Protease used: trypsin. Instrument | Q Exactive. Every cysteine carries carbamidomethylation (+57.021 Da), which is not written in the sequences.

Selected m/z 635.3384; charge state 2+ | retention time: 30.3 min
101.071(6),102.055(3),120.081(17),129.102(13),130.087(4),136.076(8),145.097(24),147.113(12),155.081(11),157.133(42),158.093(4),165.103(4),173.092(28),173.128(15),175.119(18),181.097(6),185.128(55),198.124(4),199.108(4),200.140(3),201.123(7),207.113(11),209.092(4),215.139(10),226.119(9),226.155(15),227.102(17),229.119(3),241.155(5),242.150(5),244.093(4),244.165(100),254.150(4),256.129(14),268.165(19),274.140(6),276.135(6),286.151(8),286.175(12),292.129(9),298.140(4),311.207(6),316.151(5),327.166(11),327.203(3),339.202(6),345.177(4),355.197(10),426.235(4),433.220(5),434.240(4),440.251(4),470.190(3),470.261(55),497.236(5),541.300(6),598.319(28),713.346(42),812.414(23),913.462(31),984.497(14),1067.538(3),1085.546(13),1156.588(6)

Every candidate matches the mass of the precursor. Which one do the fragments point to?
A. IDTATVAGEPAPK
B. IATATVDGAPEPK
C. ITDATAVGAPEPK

B, which is IATATVDGAPEPK. Matching b and y ions: 6 for A, 13 for B and 7 for C.

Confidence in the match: 99%
Ions assigned:
ion	m/z
immonium E	102.06
y1-H2O	129.10
y1-NH3	130.09
int. AT-CO	145.10
y1	147.11
int. AT-H2O	155.08
a2	157.13
int. AT	173.09
int. TV-CO	173.13
b2	185.13
int. PE-CO	199.11
int. TV	201.12
int. PE-H2O	209.09
int. GAP	226.12
y2-H2O	226.16
int. PE	227.10
int. DGA	244.09
y2	244.17
int. TAT-H2O	256.13
b3-H2O	268.17
int. TAT	274.14
b3	286.18
int. APE	298.14
int. TVD	316.15
b4-H2O	339.20
int. ATAT	345.18
y3-H2O	355.20
b5-H2O	440.25
y4	470.26
y5	541.30
y6	598.32
y7	713.35
y8	812.41
y9	913.46
y10	984.50
y11-H2O	1067.54
y11	1085.55
y12	1156.59